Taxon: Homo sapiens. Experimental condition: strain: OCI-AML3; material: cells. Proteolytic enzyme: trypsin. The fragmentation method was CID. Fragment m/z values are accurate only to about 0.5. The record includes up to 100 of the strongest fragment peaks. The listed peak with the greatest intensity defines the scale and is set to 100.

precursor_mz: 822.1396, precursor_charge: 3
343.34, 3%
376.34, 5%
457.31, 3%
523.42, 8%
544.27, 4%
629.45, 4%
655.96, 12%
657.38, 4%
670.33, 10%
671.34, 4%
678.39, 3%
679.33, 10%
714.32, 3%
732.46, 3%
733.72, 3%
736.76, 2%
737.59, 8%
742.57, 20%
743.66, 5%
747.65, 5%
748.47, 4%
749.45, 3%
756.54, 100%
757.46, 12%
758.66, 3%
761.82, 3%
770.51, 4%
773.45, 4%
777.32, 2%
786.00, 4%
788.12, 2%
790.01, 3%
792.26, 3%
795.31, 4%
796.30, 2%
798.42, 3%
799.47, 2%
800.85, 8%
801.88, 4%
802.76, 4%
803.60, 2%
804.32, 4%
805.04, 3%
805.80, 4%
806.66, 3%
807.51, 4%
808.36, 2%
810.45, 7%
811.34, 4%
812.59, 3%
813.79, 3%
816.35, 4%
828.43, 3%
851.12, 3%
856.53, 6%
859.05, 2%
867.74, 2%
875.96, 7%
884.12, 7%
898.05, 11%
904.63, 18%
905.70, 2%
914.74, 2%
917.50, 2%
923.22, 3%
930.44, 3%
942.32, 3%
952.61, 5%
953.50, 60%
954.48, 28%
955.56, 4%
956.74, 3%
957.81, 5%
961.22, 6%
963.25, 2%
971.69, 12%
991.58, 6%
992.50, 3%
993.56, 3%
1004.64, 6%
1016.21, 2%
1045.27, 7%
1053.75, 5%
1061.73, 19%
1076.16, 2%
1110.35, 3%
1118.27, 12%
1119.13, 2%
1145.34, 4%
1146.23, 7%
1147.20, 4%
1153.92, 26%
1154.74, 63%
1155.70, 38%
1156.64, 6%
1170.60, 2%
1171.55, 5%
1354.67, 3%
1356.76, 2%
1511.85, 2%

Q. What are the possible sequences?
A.
#1 [TMT6plex]-LNSIGNYYK[TMT6plex]PWFFK[TMT6plex] 0.99

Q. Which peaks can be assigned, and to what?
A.
m/z 343.34: b_1
m/z 376.34: y_1
m/z 457.31: b_2
m/z 523.42: y_2
m/z 544.27: b_3
m/z 655.96: y_6++
m/z 657.38: b_4
m/z 670.33: y_3 or y_12+++
m/z 714.32: b_5
m/z 737.59: y_7++
m/z 756.54: b_9++
m/z 828.43: b_6
m/z 856.53: y_4
m/z 898.05: b_11++
m/z 904.63: y_10++
m/z 953.50: y_5
m/z 954.48: y_5 M+1
m/z 961.22: y_11++
m/z 971.69: b_12++
m/z 991.58: b_7
m/z 992.50: b_7 M+1
m/z 1004.64: y_12++
m/z 1061.73: y_13++
m/z 1154.74: b_8
m/z 1155.70: b_8 M+1
m/z 1511.85: b_9

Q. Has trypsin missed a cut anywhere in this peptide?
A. None present.